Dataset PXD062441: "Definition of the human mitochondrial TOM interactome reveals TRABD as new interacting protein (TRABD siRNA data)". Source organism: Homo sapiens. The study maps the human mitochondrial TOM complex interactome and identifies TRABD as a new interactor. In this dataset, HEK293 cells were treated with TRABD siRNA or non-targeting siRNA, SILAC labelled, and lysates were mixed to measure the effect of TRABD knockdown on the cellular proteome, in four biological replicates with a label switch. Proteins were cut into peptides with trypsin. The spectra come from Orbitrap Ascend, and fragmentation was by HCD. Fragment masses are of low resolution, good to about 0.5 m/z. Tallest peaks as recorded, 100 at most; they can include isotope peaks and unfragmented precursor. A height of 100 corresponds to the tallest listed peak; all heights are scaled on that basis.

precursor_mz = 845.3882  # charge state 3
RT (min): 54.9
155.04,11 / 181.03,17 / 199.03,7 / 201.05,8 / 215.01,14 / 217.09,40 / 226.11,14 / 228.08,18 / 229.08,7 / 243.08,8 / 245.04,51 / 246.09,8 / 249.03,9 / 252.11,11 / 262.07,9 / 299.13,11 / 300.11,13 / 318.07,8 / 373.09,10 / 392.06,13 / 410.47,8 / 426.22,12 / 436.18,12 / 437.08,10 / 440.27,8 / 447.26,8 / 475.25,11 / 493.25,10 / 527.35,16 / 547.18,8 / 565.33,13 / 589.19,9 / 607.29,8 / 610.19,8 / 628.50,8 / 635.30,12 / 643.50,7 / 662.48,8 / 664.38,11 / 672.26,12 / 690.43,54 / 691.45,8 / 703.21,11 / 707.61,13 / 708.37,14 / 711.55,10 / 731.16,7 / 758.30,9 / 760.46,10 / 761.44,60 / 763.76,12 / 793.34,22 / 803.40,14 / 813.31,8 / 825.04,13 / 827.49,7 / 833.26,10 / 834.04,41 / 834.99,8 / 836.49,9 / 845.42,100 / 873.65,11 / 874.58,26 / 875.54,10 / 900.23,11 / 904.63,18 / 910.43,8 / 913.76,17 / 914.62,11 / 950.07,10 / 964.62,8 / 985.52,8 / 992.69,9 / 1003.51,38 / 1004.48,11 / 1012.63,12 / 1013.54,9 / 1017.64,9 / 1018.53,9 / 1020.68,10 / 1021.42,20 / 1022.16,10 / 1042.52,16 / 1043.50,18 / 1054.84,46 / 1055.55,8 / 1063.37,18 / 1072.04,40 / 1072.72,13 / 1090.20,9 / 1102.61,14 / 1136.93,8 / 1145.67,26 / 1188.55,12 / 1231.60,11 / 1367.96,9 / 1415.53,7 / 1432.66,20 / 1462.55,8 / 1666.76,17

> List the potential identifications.
DEFTNTC(+57.02)PSDK(+8.01)EVEIAYSDVAK(+8.01) - very strong, 99%

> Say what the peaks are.
y1 (155.04) | a2 (217.09) | y2 (226.11) | b2 (245.04) | y4 (440.27) | b4-H2O (475.25) | b4 (493.25) | y5 (527.35) | b5 (607.29) | y6 (690.43) | y6 isotope (691.45) | b6 (708.37) | y7 (761.44) | y15^2+ (834.04) | y8 (874.58) | y8 isotope (875.54) | y17^2+ (964.62) | y9-H2O (985.52) | y9 (1003.51) | y18^2+ (1021.42) | y19^2+ (1072.04) | y10 (1102.61) | y20^2+ (1145.67) | y11 (1231.60) | b12 (1432.66)